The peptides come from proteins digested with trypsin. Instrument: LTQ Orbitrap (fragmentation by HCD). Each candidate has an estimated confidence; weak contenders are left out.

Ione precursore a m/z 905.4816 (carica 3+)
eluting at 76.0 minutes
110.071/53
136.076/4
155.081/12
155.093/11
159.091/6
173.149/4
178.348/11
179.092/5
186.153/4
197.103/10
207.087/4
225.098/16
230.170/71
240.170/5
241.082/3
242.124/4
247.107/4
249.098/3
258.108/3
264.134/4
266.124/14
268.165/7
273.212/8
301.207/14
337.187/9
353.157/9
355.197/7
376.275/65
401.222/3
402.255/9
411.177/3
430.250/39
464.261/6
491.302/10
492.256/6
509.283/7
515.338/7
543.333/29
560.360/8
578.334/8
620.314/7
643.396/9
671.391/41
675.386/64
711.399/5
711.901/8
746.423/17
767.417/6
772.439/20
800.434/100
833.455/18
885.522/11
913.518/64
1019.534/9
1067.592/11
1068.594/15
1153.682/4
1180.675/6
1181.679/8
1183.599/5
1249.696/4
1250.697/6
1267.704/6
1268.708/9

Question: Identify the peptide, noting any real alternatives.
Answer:
1. [TMT6plex]-AELQELPGLSHQYWSAPSDK[TMT6plex]: 0.90

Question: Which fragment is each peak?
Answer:
mz,ion
376.275,y1
491.302,y2
578.334,y3
675.386,y4
746.423,y5
833.455,y6
1019.534,y7
301.207,b1
430.250,b2
543.333,b3
671.391,b4
800.434,b5
913.518,b6
1067.592,b8
1180.675,b9
1267.704,b10
1249.696,b10-H2O
273.212,a1
402.255,a2
515.338,a3
643.396,a4
772.439,a5
885.522,a6
155.081,int(PG)
197.103,int(SH-CO)
207.087,int(SH-H2O)
225.098,int(SH)
258.108,int(QE)
266.124,int(HQ)
268.165,int(LPG)
353.157,int(SHQ)
355.197,int(PGLS)
492.256,int(PGLSH)
620.314,int(PGLSHQ)
110.071,immonium H
136.076,immonium Y
159.091,immonium W
230.170,tag ion
1068.594,b8 13C
1181.679,b9 13C
1250.697,b10-H2O 13C
1268.708,b10 13C